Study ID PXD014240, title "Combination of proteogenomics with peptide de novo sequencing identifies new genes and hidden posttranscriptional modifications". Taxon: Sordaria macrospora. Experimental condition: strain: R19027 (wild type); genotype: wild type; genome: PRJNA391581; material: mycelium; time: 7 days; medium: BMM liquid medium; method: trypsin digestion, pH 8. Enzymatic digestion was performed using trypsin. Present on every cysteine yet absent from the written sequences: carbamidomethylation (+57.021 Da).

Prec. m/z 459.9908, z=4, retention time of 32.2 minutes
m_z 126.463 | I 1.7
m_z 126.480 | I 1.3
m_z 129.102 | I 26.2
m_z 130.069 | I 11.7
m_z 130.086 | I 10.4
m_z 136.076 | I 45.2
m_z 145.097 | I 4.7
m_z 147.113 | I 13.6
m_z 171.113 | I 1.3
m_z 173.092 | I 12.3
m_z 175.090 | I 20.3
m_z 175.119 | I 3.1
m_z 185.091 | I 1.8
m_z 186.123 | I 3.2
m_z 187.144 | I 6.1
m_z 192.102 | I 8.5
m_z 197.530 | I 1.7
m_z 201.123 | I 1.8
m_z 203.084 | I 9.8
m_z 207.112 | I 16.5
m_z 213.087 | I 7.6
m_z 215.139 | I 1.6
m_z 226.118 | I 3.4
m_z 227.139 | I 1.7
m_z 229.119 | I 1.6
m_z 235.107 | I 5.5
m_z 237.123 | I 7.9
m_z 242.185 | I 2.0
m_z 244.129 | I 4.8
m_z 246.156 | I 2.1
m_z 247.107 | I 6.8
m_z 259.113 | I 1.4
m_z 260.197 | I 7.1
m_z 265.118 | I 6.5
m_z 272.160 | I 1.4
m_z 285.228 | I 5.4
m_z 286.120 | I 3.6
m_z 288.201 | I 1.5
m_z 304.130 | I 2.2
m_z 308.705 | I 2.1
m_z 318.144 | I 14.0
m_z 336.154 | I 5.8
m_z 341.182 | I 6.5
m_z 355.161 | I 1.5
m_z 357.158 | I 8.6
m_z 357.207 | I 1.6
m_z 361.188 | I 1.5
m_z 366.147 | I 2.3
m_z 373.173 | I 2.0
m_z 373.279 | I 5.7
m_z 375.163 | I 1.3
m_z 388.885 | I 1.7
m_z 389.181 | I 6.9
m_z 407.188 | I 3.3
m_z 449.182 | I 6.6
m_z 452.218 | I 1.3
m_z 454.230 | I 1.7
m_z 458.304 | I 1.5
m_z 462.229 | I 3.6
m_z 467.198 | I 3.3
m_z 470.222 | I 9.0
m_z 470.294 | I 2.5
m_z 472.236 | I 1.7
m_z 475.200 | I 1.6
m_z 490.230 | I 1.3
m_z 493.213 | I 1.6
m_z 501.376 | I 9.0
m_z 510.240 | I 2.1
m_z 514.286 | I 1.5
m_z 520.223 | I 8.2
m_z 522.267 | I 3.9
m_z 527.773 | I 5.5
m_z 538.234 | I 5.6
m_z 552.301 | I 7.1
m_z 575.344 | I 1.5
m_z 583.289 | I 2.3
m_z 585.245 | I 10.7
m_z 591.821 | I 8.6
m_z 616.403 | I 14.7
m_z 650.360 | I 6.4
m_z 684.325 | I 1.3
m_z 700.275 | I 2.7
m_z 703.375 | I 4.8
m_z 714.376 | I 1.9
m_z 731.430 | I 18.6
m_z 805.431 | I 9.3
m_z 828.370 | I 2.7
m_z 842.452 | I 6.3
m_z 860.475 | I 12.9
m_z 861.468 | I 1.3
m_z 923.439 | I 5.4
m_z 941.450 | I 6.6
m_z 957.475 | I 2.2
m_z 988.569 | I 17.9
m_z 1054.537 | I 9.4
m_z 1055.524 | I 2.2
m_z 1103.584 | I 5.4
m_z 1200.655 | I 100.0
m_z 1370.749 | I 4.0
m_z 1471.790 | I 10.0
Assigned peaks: 147.113 = y1 +K, 260.197 = y2 +I, 373.279 = y3 +L, 187.144 = y3^2, 501.376 = y4 +K, 616.403 = y5 +D, 308.705 = y5^2, 731.430 = y6 +N(+0.98), 860.475 = y7 +E, 988.569 = y8 +K, 1103.584 = y9 +D, 552.301 = y9^2, 1200.655 = y10 +P, 650.360 = y11^2 +V, 1370.749 = y12 +A, 1471.790 = y13 +T, 203.084 = b2 +MA, 366.147 = b3 +Y, 467.198 = b4 +T, 538.234 = b5 +A, 129.102 = y1-H2O, 130.086 = y1-NH3, 242.185 = y2-H2O, 842.452 = y7-H2O, 591.821 = y10-H2O^2, 449.182 = b4-H2O, 520.223 = b5-H2O, 175.090 = a2, 510.240 = a5, 145.097 = internal-TA-CO, 171.113 = internal-AV, 173.092 = internal-TA, 185.091 = internal-PD-CO, 207.112 = internal-AY-CO, 213.087 = internal-PD, 235.107 = internal-AY, 237.123 = internal-YT-CO, 244.129 = internal-DK, 247.107 = internal-YT-H2O, 265.118 = internal-YT, 272.160 = internal-TAV, 318.144 = internal-AYT-H2O, 336.154 = internal-AYT, 341.182 = internal-PDK, 355.161 = internal-DKE-H2O, 373.173 = internal-DKE, 470.222 = internal-PDKE, 470.294 = internal-DKLI, 700.275 = internal-PDKEN(+0.98)D, 136.076 = immonium Y
Possible peptides: {"MAYTAVPDKEN(+0.98)DKLIK": "firm"}
Mods: deamidation on N11; Formula: C81H133N19O27S; Precursor error: +0.1 ppm; Intensity explained: 75%; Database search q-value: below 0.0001; Protein match: phenylalanine--tRNA ligase (SMACR_05125, A0A8S8ZUV8); Residues: 326-341; Stretches of unproven order: M1-A2